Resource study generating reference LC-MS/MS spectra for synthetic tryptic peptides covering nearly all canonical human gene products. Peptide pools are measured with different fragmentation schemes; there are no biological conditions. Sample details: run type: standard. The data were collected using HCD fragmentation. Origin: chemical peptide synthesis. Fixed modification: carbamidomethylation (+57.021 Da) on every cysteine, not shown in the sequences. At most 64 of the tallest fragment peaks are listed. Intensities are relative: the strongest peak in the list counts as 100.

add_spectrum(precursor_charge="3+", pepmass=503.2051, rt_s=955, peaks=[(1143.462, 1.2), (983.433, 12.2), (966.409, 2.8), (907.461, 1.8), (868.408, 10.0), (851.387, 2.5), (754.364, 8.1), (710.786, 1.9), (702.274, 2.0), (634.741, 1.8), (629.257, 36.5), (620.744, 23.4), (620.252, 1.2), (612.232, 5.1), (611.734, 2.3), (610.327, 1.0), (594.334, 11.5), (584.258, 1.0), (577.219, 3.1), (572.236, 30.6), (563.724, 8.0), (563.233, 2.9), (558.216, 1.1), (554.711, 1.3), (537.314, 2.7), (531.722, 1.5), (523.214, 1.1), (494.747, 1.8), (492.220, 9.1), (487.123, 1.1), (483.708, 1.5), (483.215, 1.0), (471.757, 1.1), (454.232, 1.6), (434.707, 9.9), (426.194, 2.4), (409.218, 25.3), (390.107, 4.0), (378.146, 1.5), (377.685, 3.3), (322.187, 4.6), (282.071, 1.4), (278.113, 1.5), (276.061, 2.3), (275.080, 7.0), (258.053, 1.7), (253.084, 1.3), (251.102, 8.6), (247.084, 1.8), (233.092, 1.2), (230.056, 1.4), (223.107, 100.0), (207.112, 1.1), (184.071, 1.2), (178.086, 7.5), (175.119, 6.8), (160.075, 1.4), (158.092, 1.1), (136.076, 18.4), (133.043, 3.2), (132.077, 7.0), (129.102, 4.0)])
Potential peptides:
  SYNCDNCGKSFR (secure, 99%)
Chemical formula: C60H90N20O22S2
Matched intensity: 86%
Cleavages seen: 11 of 11
Assignments:
223.107: a2+
629.257: y10++
572.236: y9++
409.218: y3+
620.744: y10-NH3++
136.076: immonium Y
983.433: y8+
594.334: y5+
868.408: y7+
434.707: y7++
492.220: y8++
251.102: b2+
754.364: y6+
563.724: y9-NH3++
275.080: int NC
175.119: y1+
322.187: y2+
390.107: int NCD
377.685: y6++
133.043: immonium C(cam)
563.233: y9-H2O++
966.409: y8-NH3+
537.314: y4+
851.387: y7-NH3+
426.194: y7-NH3++
702.274: y11-NH3++
710.786: y11++
247.084: int NC-CO
278.113: int YN
483.708: y8-NH3++
233.092: b2-H2O+
620.252: y10-H2O++
1143.462: y9+
158.092: y1-NH3+
483.215: y8-H2O++